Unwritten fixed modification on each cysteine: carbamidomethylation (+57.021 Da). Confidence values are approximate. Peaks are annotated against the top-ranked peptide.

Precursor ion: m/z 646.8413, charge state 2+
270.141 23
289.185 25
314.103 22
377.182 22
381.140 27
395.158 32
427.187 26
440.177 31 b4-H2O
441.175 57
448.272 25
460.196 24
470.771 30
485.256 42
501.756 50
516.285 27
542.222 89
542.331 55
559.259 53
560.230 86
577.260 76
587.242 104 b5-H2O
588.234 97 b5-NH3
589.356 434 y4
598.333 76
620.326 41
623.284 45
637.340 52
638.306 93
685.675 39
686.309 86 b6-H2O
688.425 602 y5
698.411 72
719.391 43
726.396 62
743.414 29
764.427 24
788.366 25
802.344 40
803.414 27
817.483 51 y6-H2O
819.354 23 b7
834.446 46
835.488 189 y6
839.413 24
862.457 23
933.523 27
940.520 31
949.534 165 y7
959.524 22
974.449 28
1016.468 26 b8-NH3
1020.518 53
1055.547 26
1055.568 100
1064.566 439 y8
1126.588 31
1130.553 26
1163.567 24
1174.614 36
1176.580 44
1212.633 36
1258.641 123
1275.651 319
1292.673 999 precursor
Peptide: EVDNFVDK[hydroxyisobutyryl]LK
Confidence: 0.70
Not ruled out: EVDNFVDKLK[hydroxyisobutyryl] (prob. 0.20)
Localization is not certain.
Source protein: Coatomer subunit delta (Arcn1, Q5XJY5) | Location: 234-243 | Species: Mus musculus

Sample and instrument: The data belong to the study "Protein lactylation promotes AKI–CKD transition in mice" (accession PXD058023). This sample is of Mus musculus origin. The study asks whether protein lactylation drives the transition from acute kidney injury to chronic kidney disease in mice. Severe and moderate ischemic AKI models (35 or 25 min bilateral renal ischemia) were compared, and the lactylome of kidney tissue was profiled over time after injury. The sample was digested using trypsin. For these measurements the instrument was timsTOF Pro. Fragments with a clear isotope pattern were recalculated as singly charged ions.